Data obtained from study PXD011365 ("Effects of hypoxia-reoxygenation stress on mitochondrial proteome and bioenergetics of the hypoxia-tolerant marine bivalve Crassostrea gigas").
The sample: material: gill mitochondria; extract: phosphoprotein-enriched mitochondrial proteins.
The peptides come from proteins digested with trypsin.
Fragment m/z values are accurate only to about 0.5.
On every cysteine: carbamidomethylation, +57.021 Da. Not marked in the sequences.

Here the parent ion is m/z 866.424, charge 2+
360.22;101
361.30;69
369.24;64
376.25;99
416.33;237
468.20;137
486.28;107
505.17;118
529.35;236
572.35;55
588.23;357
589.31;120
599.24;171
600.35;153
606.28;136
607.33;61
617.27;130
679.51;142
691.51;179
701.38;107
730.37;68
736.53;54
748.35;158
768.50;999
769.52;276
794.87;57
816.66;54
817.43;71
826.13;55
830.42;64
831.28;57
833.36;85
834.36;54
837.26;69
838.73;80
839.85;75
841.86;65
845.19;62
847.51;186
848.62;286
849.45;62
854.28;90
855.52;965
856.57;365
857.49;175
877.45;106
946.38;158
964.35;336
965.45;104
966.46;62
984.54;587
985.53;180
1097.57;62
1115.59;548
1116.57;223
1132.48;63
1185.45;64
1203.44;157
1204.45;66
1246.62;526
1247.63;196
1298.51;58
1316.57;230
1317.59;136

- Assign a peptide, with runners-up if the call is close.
  EAADVMMESPAAIQLR
Conf.: confident

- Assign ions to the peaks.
  b4-H2O: 369.24
y3: 416.33
b5-H2O: 468.20
b5: 486.28
y4: 529.35
b6-H2O: 599.24
y5: 600.35
b6: 617.27
b7-H2O: 730.37
b7: 748.35
y7: 768.50
y7 M+1: 769.52
y8: 855.52
y8 M+1: 856.57
b8: 877.45
b9-H2O: 946.38
b9: 964.35
b9 M+1: 965.45
y9: 984.54
y9 M+1: 985.53
y10-H2O: 1097.57
y10: 1115.59
y10 M+1: 1116.57
b11: 1132.48
b12-H2O: 1185.45
b12: 1203.44
b12 M+1: 1204.45
y11: 1246.62
y11 M+1: 1247.63
b13-H2O: 1298.51
b13: 1316.57
b13 M+1: 1317.59

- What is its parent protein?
  Mechanosensory protein 2 (CGI_10014243, K1Q525), residues 210 to 225 (other genes whose proteins hold it: 4).